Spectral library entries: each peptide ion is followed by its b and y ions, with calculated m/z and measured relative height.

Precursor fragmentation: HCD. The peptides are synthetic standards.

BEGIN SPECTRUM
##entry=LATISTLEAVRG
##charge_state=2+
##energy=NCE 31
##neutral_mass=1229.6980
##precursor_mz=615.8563
m/z (Th)	RelativeIntensity	Ion
185.1284	260	b2
232.1404	40	y2
286.1761	270	b3
331.2088	30	y3
373.2138	10	y7²⁺
399.2602	20	b4
402.2459	110	y4
486.2922	10	b5
531.2885	200	y5
644.3726	180	y6
745.4203	280	y7
832.4523	999	y8
945.5364	210	y9
1046.5841	250	y10
1117.6212	60	y11
END SPECTRUM

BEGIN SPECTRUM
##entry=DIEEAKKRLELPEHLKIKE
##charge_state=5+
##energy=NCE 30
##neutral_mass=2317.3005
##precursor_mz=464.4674
m/z (Th)	RelativeIntensity	Ion
148.0604	999	y1
229.1183	500	b2
276.1554	214	y2
315.7129	214	y5²⁺
331.8624	143	y8³⁺
384.2423	428	y6²⁺
389.2395	143	y3
448.7636	71	y7²⁺
497.2900	714	y8²⁺
502.2997	143	y12³⁺
517.3344	357	y4
544.9980	357	y13³⁺
553.8320	143	y9²⁺
587.6964	143	y14³⁺
611.3754	785	y15³⁺
630.4185	214	y5
654.3896	500	y16³⁺
697.4038	143	y17³⁺
END SPECTRUM

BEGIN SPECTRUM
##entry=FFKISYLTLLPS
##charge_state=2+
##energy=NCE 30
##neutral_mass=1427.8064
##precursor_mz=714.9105
m/z (Th)	RelativeIntensity	Ion
203.1026	999	y2
316.1867	50	y3
423.2391	20	b3
500.7787	20	b8²⁺
536.3231	30	b4
623.3552	10	b5
786.4185	20	b6
899.5026	50	b7
1000.5502	80	b8
1113.6343	110	b9
1226.7184	90	b10
END SPECTRUM

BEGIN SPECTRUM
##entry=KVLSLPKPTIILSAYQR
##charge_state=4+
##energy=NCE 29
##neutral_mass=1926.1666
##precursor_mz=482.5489
m/z (Th)	RelativeIntensity	Ion
175.1190	60	y1
228.1707	40	b2
233.6241	30	y3²⁺
269.1426	20	y4²⁺
303.1775	100	y2
312.6586	60	y5²⁺
341.2547	130	b3
369.2007	40	y6²⁺
428.2867	100	b4
464.3059	10	b13³⁺
466.2408	450	y3
482.8131	60	b9²⁺
537.2780	300	y4
539.3552	470	b10²⁺
541.3708	330	b5
595.8972	320	b11²⁺
624.3100	999	y5
638.4236	40	b6
652.4392	50	b12²⁺
695.9553	10	b13²⁺
737.3940	280	y6
766.5186	40	b7
964.6190	20	b9
1077.7030	30	b10
END SPECTRUM

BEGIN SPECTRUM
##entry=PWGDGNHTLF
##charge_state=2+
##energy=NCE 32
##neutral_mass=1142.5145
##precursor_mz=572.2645
m/z (Th)	RelativeIntensity	Ion
166.0863	999	y1
279.1703	190	y2
284.1393	480	b2
382.6592	390	b7²⁺
433.1830	549	b8²⁺
688.3413	70	y6
764.3110	150	b7
860.3897	539	y8
1046.4690	400	y9
END SPECTRUM

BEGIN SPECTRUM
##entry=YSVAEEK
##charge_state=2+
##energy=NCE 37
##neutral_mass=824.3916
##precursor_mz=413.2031
m/z (Th)	RelativeIntensity	Ion
147.1128	741	y1
251.1026	226	b2
276.1554	951	y2
405.1980	306	y3
476.2351	999	y4
575.3035	370	y5
662.3356	596	y6
END SPECTRUM

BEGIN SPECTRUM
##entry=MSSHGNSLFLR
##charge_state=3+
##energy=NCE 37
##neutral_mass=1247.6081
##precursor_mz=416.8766
m/z (Th)	RelativeIntensity	Ion
175.1190	869	y1
218.1394	10	y3²⁺
219.0798	30	b2
288.2030	330	y2
351.1372	50	b7²⁺
435.2714	919	y3
443.1707	30	b4
472.2591	240	y8²⁺
500.1922	30	b5
548.3555	150	y4
559.2911	10	y10²⁺
614.2351	50	b6
635.3875	190	y5
701.2672	60	b7
749.4304	210	y6
806.4519	999	y7
943.5108	60	y8
END SPECTRUM

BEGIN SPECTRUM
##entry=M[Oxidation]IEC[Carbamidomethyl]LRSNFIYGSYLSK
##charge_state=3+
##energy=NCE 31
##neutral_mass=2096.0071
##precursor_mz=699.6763
m/z (Th)	RelativeIntensity	Ion
147.1128	200	y1
234.1448	400	y2
261.1267	240	b2
347.2289	180	y3
390.1693	130	b3
409.2082	30	y7²⁺
510.2922	100	y4
510.7337	190	b8²⁺
584.2679	290	b9²⁺
597.3243	90	y5
654.3457	549	y6
717.8724	50	y12²⁺
774.4145	110	y13²⁺
817.4091	889	y7
819.3851	80	b6
854.4298	410	y14²⁺
918.9511	999	y15²⁺
930.4931	220	y8
975.4931	220	y16²⁺
1020.4601	220	b8
1077.5615	30	y9
1167.5286	200	b9
END SPECTRUM

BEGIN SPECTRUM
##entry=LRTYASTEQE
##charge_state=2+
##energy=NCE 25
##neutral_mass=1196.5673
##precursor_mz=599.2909
m/z (Th)	RelativeIntensity	Ion
148.0604	470	y1
270.1924	80	b2
276.1190	679	y2
371.2401	30	b3
405.1616	70	y3
461.7351	210	b8²⁺
506.2093	50	y4
525.7643	250	b9²⁺
534.3035	130	b4
593.2413	70	y5
605.3406	490	b5
692.3726	380	b6
793.4203	509	b7
922.4629	999	b8
928.3894	40	y8
1050.5215	350	b9
END SPECTRUM

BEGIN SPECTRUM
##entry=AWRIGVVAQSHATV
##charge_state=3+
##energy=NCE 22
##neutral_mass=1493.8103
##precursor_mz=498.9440
m/z (Th)	RelativeIntensity	Ion
118.0863	230	y1
219.1339	70	y2
258.1237	40	b2
292.6688	30	b5²⁺
321.6639	100	y6²⁺
342.2030	260	b6²⁺
357.1825	410	y7²⁺
391.7372	440	b7²⁺
406.7167	360	y8²⁺
414.2248	40	b3
427.2558	270	b8²⁺
456.2509	10	y9²⁺
491.2851	100	b9²⁺
514.2620	270	y5
527.3089	20	b4
584.3303	90	b5
603.3306	50	b11²⁺
619.3542	140	y12²⁺
638.8491	170	b12²⁺
642.3206	519	y6
683.3987	999	b6
689.3729	779	b13²⁺
712.3939	80	y13²⁺
713.3577	869	y7
782.4672	390	b7
812.4261	170	y8
853.5043	70	b8
END SPECTRUM

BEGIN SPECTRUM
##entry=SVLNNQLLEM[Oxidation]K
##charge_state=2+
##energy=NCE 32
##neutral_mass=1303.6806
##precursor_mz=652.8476
m/z (Th)	RelativeIntensity	Ion
147.1128	290	y1
187.1077	999	b2
294.1482	519	y2
300.1918	130	b3
414.2347	40	b4
423.1908	400	y3
446.2339	30	y7²⁺
503.2553	60	y8²⁺
528.2776	40	b5
536.2748	589	y4
559.7974	90	y9²⁺
649.3589	380	y5
656.3362	40	b6
769.4203	30	b7
777.4175	180	y6
891.4604	360	y7
1005.5034	539	y8
1118.5874	390	y9
END SPECTRUM

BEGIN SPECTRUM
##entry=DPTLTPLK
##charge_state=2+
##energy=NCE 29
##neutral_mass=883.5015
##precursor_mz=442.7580
m/z (Th)	RelativeIntensity	Ion
147.1128	290	y1
213.0870	360	b2
260.1969	80	y2
314.1347	280	b3
336.7182	30	y6²⁺
357.2496	999	y3
385.2445	929	y7²⁺
427.2187	50	b4
458.2973	709	y4
528.2664	80	b5
571.3813	430	y5
625.3192	10	b6
672.4291	899	y6
738.4033	10	b7
769.4818	50	y7
END SPECTRUM

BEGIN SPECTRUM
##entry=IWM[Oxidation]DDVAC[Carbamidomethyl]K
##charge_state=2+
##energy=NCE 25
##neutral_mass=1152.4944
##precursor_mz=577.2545
m/z (Th)	RelativeIntensity	Ion
147.1128	60	y1
300.1707	509	b2
307.1435	110	y2
378.1806	140	y3
427.6728	40	y7²⁺
447.2061	90	b3
477.2490	70	y4
520.7124	999	y8²⁺
562.2330	20	b4
592.2759	70	y5
677.2599	20	b5
707.3029	260	y6
776.3284	20	b6
847.3655	10	b7
854.3383	809	y7
1007.3961	10	b8
1040.4176	150	y8
END SPECTRUM